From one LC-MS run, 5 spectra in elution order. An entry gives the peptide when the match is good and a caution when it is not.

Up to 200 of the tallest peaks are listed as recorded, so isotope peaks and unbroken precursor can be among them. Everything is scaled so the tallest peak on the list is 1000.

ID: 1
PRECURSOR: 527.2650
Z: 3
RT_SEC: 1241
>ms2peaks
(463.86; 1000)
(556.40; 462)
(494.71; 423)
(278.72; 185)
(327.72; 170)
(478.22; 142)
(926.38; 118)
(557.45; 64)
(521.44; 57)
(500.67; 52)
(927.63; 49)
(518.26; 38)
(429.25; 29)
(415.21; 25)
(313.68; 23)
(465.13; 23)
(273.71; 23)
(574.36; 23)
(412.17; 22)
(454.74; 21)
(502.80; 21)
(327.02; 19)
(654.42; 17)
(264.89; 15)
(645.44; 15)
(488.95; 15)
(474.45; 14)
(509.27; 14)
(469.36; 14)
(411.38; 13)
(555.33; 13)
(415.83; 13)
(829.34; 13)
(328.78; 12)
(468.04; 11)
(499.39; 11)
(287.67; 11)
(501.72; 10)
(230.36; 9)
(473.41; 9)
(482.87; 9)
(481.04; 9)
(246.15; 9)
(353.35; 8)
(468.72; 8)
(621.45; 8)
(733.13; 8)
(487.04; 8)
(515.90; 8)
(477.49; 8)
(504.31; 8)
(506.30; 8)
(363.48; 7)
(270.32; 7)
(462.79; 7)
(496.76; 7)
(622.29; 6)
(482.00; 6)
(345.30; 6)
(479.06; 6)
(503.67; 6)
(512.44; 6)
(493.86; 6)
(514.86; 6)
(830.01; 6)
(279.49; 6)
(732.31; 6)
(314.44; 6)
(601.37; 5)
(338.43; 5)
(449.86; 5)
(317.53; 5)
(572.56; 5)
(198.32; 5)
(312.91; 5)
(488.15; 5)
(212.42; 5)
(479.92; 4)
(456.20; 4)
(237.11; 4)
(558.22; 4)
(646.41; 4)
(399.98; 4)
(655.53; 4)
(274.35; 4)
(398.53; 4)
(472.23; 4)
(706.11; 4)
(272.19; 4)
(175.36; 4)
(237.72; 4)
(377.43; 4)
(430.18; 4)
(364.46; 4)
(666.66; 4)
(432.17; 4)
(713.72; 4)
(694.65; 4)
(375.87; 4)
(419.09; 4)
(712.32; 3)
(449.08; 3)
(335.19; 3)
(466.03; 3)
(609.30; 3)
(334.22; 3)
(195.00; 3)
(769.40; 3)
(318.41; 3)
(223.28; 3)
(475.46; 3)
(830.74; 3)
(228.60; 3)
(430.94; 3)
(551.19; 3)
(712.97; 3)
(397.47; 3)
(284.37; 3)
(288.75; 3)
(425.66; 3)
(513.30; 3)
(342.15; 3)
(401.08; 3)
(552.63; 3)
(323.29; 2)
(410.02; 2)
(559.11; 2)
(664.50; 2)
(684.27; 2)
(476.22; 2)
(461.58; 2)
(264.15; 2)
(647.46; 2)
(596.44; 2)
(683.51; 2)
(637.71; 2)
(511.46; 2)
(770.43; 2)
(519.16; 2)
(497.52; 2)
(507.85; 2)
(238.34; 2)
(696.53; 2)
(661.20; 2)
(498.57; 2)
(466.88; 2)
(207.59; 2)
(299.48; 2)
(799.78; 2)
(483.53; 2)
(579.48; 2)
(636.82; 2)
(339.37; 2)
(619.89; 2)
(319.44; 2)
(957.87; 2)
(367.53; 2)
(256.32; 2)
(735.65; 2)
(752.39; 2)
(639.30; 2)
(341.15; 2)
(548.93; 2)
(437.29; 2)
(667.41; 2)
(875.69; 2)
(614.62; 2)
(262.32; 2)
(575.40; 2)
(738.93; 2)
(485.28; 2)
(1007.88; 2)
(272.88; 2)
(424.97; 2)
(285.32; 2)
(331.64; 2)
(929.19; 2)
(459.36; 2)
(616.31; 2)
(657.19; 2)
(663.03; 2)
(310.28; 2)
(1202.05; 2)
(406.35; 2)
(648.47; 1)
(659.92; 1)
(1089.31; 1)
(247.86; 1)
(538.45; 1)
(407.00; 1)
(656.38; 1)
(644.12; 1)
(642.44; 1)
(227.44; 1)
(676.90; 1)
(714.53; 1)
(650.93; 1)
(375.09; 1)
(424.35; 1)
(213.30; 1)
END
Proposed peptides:
1. [+229.1629]-SRT[+79.9663]PPSAPSQSR	low
2. [+229.1629]-S[+79.9663]RTPPSAPSQSR	low
Protein's organism: Mus musculus
Fragment assignments (first sequence): {"278.72": "b3-H3PO4++", "415.21": "y8++", "463.86": "y9++", "494.71": "p-H3PO4+++", "521.44": "p-H2O+++", "556.40": "b3-H3PO4+", "557.45": "b3-H3PO4+ isotope", "574.36": "y5+", "575.40": "y5+ isotope", "926.38": "y9+"}

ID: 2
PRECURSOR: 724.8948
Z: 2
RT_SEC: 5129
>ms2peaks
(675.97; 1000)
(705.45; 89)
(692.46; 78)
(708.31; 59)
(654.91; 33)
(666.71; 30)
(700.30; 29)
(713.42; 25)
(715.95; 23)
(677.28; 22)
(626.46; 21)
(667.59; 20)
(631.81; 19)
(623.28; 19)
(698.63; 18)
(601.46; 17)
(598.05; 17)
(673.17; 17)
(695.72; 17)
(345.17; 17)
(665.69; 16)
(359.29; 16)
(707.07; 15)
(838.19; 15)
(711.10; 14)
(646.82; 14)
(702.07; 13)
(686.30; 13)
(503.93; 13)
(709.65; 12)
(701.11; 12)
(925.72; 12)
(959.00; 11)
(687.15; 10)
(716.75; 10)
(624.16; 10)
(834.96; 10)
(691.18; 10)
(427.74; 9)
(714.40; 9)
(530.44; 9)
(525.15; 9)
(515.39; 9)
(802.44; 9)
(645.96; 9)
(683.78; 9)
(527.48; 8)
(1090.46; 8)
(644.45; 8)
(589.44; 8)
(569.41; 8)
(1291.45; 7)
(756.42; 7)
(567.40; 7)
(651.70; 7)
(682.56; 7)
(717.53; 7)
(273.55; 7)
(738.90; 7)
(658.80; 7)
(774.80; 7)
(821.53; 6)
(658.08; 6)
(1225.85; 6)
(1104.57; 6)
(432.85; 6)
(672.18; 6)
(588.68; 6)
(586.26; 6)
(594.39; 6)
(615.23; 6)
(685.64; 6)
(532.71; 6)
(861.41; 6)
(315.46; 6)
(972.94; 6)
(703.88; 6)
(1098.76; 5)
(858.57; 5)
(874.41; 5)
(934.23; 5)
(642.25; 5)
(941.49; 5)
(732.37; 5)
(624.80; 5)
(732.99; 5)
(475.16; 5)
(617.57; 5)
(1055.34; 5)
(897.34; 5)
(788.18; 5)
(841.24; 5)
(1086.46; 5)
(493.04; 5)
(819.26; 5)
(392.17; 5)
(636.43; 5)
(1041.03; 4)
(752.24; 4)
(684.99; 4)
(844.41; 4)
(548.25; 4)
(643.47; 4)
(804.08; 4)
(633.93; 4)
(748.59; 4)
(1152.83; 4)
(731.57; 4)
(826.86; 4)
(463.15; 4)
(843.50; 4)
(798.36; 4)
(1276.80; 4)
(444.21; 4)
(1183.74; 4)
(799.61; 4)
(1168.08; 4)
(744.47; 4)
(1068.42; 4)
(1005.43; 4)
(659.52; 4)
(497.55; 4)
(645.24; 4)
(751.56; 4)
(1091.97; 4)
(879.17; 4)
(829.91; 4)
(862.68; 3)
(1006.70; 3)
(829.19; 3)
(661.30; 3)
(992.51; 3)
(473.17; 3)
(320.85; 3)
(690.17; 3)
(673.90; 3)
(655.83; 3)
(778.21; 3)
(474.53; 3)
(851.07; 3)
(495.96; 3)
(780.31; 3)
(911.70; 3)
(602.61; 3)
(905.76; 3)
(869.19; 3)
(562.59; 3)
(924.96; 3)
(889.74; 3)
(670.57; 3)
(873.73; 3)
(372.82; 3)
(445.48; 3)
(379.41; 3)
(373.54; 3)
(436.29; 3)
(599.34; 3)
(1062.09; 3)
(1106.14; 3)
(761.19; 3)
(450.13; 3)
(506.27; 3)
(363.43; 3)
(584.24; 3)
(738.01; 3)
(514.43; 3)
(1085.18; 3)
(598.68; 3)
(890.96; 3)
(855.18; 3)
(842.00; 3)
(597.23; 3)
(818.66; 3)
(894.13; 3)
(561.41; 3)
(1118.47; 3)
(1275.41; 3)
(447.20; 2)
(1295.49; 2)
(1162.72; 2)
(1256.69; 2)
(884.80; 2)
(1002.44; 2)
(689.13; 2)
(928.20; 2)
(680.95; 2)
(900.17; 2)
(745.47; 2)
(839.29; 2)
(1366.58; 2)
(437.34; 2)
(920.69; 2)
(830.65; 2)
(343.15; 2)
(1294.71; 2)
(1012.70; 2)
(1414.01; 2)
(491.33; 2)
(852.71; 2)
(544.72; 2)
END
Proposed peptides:
1. [+229.1629]-DVLS[+79.9663]PLRPSR	high
Modifications: a TMT 6/10/11-plex tag on the N-terminus and phosphorylation on S4; Explained intensity: 44%; Cleavages seen: 0 of 9; Protein's organism: Mus musculus
Fragment assignments: {"626.46": "b4-H3PO4+", "675.97": "p-H3PO4++", "708.31": "y6-NH3+", "715.95": "p-H2O++"}

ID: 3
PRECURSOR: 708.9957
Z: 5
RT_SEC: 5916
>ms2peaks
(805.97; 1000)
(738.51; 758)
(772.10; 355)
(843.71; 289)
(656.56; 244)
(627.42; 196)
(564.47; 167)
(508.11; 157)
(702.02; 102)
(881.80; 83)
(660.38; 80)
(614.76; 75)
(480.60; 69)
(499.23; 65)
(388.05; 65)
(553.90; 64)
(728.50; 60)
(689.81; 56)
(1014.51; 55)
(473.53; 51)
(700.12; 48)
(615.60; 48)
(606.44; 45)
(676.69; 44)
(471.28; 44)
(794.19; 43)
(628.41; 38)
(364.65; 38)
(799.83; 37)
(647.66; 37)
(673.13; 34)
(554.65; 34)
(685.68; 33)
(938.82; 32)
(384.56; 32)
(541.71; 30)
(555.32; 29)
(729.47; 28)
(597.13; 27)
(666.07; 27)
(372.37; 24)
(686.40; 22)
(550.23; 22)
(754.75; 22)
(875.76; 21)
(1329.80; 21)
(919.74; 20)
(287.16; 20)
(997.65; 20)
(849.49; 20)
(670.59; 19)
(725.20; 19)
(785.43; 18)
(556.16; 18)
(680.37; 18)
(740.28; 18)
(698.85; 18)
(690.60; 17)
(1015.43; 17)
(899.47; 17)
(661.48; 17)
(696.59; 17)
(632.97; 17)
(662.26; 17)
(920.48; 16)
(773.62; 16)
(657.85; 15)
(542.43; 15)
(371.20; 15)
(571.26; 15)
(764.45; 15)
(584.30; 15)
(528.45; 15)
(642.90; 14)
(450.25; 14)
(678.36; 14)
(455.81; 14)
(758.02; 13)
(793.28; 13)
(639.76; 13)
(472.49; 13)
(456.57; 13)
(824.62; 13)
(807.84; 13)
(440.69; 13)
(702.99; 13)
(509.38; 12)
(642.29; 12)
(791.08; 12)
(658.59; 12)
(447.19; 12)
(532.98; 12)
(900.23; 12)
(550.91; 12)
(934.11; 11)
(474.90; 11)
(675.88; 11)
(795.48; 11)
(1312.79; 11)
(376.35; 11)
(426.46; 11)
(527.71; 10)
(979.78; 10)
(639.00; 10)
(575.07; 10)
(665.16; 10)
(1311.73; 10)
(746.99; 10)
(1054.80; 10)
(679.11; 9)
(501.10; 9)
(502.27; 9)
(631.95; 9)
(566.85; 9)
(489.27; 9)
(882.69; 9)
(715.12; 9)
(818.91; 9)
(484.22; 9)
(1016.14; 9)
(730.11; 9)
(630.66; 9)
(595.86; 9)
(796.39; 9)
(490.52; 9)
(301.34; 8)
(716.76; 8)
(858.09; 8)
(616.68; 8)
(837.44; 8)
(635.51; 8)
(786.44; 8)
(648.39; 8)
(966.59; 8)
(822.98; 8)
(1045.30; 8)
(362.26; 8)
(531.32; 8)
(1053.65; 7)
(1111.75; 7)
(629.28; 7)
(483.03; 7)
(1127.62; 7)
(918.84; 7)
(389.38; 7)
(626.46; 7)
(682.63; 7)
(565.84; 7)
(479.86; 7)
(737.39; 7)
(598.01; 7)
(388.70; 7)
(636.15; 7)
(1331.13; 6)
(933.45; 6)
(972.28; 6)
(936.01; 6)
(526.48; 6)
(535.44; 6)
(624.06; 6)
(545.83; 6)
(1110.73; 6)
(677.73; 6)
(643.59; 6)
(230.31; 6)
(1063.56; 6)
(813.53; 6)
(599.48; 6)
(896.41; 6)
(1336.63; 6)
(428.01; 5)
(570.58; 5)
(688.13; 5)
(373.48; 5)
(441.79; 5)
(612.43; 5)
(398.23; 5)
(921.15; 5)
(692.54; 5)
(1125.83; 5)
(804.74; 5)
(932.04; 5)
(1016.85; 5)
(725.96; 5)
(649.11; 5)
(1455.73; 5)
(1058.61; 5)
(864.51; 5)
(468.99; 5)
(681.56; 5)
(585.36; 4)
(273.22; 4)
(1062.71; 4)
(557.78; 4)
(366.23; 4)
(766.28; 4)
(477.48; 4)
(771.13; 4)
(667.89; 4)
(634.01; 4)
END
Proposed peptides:
1. [+229.1629]-AAVGVTGNDITTPPNK[+229.1629]EPPPS[+79.9663]PEK[+229.1629]K[+229.1629]	high
2. [+229.1629]-AAVGVTGNDITT[+79.9663]PPNK[+229.1629]EPPPSPEK[+229.1629]K[+229.1629]	very low
Modifications: a TMT 6/10/11-plex tag on the N-terminus, a TMT 6/10/11-plex tag on K16, phosphorylation on S21, a TMT 6/10/11-plex tag on K24 and a TMT 6/10/11-plex tag on K25; Explained intensity: 35%; Cleavages seen: 10 of 24; Protein's organism: Mus musculus
Fragment assignments (first sequence): {"372.37": "b2+", "373.48": "b2+ isotope", "471.28": "b3+", "480.60": "y4++", "508.11": "b9++", "627.42": "b5+", "628.41": "b5+ isotope", "656.56": "b12-H2O++", "660.38": "y8-H3PO4++", "728.50": "b6+", "729.47": "b6+ isotope", "738.51": "y13+++", "772.10": "y14+++", "881.80": "y17+++", "919.74": "y18+++", "1014.51": "b9+", "1015.43": "b9+ isotope"}

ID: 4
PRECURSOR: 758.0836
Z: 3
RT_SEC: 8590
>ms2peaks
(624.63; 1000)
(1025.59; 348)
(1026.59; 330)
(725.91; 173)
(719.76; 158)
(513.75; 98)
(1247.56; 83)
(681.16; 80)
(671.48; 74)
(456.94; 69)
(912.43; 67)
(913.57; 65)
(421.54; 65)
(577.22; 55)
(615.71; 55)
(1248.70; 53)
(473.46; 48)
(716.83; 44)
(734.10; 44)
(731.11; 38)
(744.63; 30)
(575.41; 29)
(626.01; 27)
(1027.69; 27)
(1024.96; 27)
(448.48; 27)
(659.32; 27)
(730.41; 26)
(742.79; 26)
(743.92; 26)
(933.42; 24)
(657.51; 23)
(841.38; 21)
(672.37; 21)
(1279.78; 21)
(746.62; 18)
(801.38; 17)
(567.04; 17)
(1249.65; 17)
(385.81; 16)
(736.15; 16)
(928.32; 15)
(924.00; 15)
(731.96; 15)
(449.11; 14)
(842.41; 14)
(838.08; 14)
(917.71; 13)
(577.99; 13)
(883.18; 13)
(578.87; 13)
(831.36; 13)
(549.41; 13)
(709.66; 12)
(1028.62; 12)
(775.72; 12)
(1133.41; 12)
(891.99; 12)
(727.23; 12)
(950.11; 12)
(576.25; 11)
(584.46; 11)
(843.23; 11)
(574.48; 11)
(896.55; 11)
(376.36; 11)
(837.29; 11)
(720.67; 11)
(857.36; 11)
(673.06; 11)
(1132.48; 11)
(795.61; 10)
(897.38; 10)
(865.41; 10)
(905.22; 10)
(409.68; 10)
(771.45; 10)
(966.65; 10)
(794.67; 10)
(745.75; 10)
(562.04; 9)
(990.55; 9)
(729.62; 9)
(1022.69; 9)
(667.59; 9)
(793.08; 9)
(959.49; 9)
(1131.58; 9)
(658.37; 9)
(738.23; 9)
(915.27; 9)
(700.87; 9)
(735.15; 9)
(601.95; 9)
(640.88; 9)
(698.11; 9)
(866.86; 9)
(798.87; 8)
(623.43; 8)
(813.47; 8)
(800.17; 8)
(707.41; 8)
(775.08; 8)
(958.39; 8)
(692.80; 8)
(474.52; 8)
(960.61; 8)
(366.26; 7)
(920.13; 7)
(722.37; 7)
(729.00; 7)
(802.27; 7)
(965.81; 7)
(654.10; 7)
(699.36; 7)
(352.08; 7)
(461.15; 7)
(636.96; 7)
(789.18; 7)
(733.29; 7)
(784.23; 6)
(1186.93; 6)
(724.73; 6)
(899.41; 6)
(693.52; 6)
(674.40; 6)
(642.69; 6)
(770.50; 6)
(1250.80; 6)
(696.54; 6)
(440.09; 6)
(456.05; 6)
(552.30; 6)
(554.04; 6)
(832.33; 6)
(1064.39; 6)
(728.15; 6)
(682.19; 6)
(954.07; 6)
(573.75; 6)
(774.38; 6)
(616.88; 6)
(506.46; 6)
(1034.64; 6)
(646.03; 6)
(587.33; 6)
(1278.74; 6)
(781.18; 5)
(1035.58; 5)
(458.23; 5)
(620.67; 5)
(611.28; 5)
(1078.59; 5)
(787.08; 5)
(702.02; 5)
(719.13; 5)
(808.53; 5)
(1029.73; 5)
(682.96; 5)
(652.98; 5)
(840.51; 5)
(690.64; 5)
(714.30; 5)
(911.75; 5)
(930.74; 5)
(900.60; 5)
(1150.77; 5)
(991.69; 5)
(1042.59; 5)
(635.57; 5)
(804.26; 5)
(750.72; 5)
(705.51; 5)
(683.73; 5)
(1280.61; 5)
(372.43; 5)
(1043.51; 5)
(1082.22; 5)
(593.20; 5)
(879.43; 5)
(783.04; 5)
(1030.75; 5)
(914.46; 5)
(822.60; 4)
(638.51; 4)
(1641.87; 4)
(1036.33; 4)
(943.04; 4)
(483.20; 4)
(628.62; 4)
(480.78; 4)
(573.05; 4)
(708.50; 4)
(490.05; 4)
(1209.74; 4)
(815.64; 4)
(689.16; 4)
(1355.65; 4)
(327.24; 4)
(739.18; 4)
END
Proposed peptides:
1. [+229.1629]-ALGGELAAIPSS[+79.9663]PQPTPK[+229.1629]	high
2. [+229.1629]-ALGGELAAIPS[+79.9663]SPQPTPK[+229.1629]	very low
Modifications: a TMT 6/10/11-plex tag on the N-terminus, phosphorylation on S12 and a TMT 6/10/11-plex tag on K18; Explained intensity: 47%; Cleavages seen: 6 of 17; Protein's organism: Mus musculus
Fragment assignments (first sequence): {"473.46": "y2+", "474.52": "y2+ isotope", "513.75": "b9++", "575.41": "y9-H3PO4++", "624.63": "y9++", "657.51": "b5+", "658.37": "b5+ isotope", "671.48": "y4+", "672.37": "y4+ isotope", "681.16": "y10++", "716.83": "y11++", "725.91": "p-H3PO4+++", "841.38": "b7+", "842.41": "b7+ isotope", "912.43": "b8+", "1025.59": "b9+", "1247.56": "y9+", "1248.70": "y9+ isotope"}

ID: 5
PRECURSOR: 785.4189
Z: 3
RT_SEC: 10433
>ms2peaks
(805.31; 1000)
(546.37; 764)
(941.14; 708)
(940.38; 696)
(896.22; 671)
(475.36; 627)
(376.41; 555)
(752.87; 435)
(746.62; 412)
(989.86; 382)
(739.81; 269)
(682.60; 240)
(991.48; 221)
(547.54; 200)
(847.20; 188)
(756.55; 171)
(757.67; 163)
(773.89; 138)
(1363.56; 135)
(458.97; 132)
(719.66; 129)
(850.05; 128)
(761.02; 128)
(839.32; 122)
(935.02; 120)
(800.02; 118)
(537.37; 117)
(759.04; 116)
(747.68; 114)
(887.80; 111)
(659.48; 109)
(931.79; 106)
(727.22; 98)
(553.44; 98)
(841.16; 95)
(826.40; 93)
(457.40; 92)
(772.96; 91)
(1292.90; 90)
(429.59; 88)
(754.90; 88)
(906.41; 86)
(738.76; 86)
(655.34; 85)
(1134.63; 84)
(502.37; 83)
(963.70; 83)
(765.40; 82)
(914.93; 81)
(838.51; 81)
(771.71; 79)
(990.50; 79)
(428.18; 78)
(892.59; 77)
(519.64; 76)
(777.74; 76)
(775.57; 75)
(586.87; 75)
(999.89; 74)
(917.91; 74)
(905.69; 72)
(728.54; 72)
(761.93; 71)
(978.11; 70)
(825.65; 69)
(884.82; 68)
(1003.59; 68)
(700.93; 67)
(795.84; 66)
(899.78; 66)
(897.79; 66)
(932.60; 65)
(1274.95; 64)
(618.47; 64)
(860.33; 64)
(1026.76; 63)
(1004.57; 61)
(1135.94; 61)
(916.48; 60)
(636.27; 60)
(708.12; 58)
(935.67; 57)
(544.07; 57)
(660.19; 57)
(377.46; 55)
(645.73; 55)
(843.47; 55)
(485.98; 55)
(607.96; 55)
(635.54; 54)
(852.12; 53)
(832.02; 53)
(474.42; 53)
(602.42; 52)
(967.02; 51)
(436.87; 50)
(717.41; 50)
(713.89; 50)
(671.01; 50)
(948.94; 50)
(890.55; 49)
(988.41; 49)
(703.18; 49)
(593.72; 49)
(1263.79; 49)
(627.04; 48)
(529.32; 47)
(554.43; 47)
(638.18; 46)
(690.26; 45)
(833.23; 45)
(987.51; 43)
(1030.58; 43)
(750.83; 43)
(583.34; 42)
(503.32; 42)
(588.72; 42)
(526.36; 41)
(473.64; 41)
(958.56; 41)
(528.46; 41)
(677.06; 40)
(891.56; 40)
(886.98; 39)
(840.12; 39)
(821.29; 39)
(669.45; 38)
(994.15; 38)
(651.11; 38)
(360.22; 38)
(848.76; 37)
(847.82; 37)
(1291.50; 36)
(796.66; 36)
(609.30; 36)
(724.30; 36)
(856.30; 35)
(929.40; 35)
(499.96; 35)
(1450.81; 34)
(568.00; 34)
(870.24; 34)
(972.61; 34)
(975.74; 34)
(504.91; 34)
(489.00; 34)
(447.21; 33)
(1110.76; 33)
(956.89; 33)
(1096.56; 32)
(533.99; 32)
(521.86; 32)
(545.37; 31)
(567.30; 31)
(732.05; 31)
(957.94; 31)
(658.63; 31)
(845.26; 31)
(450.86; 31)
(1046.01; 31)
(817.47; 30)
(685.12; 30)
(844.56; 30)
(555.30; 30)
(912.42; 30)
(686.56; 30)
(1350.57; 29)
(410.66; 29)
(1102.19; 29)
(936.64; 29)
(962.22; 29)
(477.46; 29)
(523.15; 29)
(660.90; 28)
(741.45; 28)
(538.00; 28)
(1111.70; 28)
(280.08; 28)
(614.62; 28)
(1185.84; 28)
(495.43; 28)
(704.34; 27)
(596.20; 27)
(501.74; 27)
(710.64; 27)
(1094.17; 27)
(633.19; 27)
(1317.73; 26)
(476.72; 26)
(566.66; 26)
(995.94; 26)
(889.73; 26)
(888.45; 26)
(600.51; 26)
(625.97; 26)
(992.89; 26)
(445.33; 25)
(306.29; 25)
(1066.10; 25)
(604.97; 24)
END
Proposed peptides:
1. [+229.1629]-EVAEVS[+79.9663]PLSAANMSIAVK[+229.1629]	high
Modifications: a TMT 6/10/11-plex tag on the N-terminus, phosphorylation on S6 and a TMT 6/10/11-plex tag on K18; Explained intensity: 41%; Cleavages seen: 8 of 17; Protein's organism: Mus musculus
Fragment assignments: {"376.41": "y1+", "377.46": "y1+ isotope", "457.40": "y2-H2O+", "475.36": "y2+", "546.37": "y3+", "547.54": "y3+ isotope", "659.48": "y4+", "682.60": "b11++", "739.81": "b12++", "746.62": "y5+", "747.68": "y5+ isotope", "752.87": "p-H3PO4+++", "805.31": "b13++", "826.40": "b6-H3PO4+", "896.22": "b15-H2O++", "906.41": "b6-H2O+", "940.38": "b16++", "989.86": "b17++", "991.48": "y7+", "1134.63": "b8+", "1363.56": "b11+"}

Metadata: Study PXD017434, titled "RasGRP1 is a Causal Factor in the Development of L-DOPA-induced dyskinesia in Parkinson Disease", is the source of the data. Species of origin: Mus musculus. The enzyme used for digestion was trypsin. Instrument: Orbitrap Fusion; fragmentation: CID. Fragment tolerance: 0.5 m/z.